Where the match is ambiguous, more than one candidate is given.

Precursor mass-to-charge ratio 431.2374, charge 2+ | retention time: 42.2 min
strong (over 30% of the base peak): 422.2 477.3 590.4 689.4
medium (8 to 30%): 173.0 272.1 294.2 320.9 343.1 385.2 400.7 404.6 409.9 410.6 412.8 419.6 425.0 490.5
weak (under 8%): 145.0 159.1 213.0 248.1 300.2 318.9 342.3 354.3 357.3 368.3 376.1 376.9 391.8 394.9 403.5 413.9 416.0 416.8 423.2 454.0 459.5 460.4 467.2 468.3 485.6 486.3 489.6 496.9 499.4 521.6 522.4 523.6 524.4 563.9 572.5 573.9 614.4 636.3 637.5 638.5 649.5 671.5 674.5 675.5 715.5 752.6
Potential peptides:
1. [Carbamyl]-EVLTQTK, very likely, 90%
Modified residues: carbamylation on the N-terminus
Elemental formula: C36H64N10O14
Calculated monoisotopic mass: 860.4603 Da
Precursor mass error: -0.1 ppm
Matched intensity: 52%
Cleavages seen: 6 of 6
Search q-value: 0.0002
Source protein: Ribosome-recycling factor (frr, P81101)
Taxon: Bacillus subtilis
Observed mass: 860.460 Da
Order not fixed by the main ion series: none
Fragment ions: 422.2: parent-H2O++; 590.4: y5; 689.4: y6; 477.3: y4; 385.2: b3; 272.1: b2; 173.0: b1; 486.3: b4; 145.0: a1; 715.5: b6; 248.1: y2; 671.5: y6-H2O; 614.4: b5

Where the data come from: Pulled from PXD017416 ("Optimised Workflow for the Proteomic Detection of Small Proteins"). The analysed material came from Bacillus subtilis subsp. subtilis str. 168. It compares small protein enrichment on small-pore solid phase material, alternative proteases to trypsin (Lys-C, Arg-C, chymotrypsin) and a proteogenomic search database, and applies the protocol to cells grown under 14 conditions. Conditions of this sample: strain: 168 trp+; material: cells; extract: Lys-C digest; method: LTQ Orbitrap Elite, CID. The protease here was trypsin. The experiment used CID for fragmentation. MS2 resolution: low (0.5 m/z tolerance).